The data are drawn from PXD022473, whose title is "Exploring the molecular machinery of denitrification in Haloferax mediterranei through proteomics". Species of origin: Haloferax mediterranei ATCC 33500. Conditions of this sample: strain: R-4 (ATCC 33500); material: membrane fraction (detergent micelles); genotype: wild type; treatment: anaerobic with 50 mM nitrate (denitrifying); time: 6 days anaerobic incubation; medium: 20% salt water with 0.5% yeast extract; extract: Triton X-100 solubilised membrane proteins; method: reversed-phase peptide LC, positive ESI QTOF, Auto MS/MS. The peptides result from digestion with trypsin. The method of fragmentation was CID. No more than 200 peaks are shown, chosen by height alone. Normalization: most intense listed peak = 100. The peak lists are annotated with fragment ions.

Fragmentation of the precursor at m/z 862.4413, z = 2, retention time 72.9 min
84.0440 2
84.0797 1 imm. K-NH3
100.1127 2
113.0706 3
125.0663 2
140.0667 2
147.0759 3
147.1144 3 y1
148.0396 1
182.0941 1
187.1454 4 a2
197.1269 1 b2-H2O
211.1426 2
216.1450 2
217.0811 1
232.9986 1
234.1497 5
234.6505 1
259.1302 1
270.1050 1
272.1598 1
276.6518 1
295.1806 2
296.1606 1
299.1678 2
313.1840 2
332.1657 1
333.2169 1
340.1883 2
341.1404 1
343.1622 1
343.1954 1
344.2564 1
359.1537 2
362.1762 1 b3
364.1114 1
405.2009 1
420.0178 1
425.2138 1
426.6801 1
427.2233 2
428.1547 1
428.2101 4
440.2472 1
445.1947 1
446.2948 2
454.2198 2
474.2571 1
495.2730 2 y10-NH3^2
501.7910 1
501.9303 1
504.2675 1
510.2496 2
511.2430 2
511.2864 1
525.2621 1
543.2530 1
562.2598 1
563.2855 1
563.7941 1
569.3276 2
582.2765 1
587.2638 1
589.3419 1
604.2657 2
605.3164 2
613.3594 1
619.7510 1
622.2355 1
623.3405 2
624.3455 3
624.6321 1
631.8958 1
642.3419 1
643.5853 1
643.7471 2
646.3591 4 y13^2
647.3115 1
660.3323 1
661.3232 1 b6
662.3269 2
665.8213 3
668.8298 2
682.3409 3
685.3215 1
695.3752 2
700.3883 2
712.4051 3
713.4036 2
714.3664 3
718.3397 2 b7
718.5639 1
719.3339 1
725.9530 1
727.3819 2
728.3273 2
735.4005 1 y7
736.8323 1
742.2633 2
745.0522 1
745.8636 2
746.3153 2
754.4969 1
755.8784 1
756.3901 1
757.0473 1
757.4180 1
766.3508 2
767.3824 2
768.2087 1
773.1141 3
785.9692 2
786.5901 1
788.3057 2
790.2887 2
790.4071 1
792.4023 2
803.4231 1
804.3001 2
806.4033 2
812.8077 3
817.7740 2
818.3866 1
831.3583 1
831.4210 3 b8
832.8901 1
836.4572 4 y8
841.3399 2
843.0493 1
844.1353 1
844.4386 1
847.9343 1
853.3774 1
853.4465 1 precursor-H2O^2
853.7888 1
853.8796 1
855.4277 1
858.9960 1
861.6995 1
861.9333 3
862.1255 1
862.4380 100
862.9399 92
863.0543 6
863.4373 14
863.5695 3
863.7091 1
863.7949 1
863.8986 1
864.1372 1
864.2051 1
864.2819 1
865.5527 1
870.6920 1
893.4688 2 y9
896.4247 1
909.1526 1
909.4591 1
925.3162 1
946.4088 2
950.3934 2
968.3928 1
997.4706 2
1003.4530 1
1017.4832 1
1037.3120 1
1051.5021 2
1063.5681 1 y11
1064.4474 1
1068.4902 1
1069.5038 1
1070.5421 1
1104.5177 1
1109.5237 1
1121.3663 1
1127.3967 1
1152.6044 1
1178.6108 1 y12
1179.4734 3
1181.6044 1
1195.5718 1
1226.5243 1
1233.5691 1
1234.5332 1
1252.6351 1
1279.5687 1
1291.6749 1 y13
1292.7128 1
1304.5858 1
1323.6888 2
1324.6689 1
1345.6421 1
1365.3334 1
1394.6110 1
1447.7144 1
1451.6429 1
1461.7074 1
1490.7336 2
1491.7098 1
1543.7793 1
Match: LTM[Oxidation]AIDGLGTFSPGTVK
Certainty: 0.85
Not ruled out: n/a
Modifications: oxidation on M3
Formula: C76H126N18O25S
Calculated monoisotopic mass: 1722.8862 Da
Error: -10.5 ppm
Explained intensity: 7%
From protein: Saccharopine dehydrogenase (HFX_6053, I3RAC0)
Organism: Haloferax mediterranei
Neutral mass: 1722.868 Da